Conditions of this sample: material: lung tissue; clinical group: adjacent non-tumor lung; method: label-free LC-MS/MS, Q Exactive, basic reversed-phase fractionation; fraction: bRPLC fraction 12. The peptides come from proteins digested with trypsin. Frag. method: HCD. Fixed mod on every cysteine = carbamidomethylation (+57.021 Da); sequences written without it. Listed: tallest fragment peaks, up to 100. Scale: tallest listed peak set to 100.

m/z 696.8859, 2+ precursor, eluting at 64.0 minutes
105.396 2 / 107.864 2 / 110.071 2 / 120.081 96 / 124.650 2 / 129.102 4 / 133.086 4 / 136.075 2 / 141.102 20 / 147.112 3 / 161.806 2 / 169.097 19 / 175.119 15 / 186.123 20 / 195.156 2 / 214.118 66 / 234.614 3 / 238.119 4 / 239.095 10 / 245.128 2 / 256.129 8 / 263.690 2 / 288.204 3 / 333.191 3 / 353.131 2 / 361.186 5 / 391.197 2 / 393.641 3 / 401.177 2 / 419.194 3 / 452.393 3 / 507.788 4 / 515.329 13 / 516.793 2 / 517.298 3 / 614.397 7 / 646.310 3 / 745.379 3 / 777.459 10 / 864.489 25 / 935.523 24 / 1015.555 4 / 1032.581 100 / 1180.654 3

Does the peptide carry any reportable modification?
Yes, report carbamylation on the N-terminus.

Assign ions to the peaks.
120.081: F immonium
136.075: Y immonium
141.102: int PA-CO
169.097: int PA
175.119: y1
186.123: a2
214.118: b2
238.119: int PAS-H2O
245.128: int FP
256.129: int PAS
288.204: y2
333.191: a3
361.186: b3
391.197: int YVQ
419.194: int PASY
507.788: y9-H2O++
515.329: y4
516.793: y9++
517.298: y9++ isotope
614.397: y5
777.459: y6
864.489: y7
935.523: y8
1015.555: y9-NH3
1032.581: y9

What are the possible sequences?
(+43.01)-GLFPASYVQVIR
Estimated probability: 0.99
Alternative assignments: nothing close

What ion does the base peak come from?
The peak at m/z 1032.581 is the ion y9, which here means the last 9 residues (PASYVQVIR), charge 1+.